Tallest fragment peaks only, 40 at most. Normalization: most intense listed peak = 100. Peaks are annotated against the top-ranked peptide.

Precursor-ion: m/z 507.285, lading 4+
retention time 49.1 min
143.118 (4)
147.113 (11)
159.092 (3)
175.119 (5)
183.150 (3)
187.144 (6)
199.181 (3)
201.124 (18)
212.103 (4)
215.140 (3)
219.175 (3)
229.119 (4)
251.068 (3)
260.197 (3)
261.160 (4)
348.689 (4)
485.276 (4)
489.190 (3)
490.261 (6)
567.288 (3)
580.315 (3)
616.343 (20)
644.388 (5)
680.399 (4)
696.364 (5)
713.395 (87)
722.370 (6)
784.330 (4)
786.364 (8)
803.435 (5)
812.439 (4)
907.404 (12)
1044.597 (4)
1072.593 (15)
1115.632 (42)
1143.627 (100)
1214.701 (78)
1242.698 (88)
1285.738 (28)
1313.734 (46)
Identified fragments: 147.113 y1, 212.103 internal PN, 260.197 y2, 261.160 internal LF, 348.689 y6-NH3++, 485.276 y4-NH3, 567.288 internal PNQNL, 616.343 y5, 696.364 y6-NH3, 713.395 y6, 812.439 b7, 1044.597 a9, 1072.593 b9, 1115.632 a10, 1143.627 b10, 1214.701 y11, 1242.698 b11, 1285.738 a12, 1313.734 b12
First choice: AREEGIRLFAVAPNQNLK, 90%
Mods: none
Formula: C89H148N28O26
Bonds covered: 8 of 17
Protein match: Collagen alpha-2(VI) chain (COL6A2, P12110)
Protein positions: 180-197
Taxon: Homo sapiens
Observed mass: 2025.111 Da
Stretches of unproven order: A1-R7, L8-F9, N14-N16

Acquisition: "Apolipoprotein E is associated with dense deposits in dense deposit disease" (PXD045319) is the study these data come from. Source species: Homo sapiens. Experimental condition: material: laser-microdissected glomeruli (FFPE kidney biopsy); clinical group: C3 glomerulonephritis. For digestion, trypsin was used.